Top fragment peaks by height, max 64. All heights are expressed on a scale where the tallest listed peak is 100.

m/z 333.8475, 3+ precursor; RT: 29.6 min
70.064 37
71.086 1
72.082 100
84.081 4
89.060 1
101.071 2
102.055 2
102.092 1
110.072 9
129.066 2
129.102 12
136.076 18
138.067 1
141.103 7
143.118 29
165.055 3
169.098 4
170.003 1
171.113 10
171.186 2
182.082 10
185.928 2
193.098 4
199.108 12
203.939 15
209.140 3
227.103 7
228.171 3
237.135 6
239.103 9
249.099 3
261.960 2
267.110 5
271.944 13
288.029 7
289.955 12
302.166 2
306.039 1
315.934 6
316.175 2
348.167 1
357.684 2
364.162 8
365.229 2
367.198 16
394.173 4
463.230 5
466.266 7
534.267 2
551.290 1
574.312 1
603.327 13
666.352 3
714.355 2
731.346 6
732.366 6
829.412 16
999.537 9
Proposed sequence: VAPEHVKGY (prob. 99%)
Modified residues: none | Formula: C46H70N12O13 | Precursor error: +2.1 ppm | Intensity explained: 72% | Bonds covered: 7 of 8 | From protein: Transcription elongation factor SPT5 (SUPT5H, O00267) | Position in protein: 216-224 | Species: Homo sapiens | Neutral mass: 998.521 Da
Ions assigned: {"70.06": "imm. P", "72.08": "imm. V", "84.08": "imm. K-17", "102.06": "imm. E", "110.07": "imm. H", "136.08": "imm. Y", "141.10": "int AP-28", "143.12": "a2", "169.10": "int AP", "171.11": "b2", "182.08": "y1", "199.11": "int PE-28", "209.14": "int HV-28", "227.10": "int PE", "228.17": "int VK", "237.14": "int HV", "239.10": "y2", "249.10": "int EH-18", "267.11": "int EH", "302.17": "y5^2+", "357.68": "y6-18^2+", "364.16": "int PEH", "365.23": "int HVK", "367.20": "y3", "463.23": "int PEHV", "466.27": "y4", "534.27": "b5", "603.33": "y5", "714.36": "y6-18", "732.37": "y6"}

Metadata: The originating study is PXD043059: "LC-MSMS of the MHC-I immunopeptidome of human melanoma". The material is from Homo sapiens. The sample: extract: MHC class I immunoprecipitated peptides. Digestion protocol: none (no protease). The instrument in this experiment was orbitrap.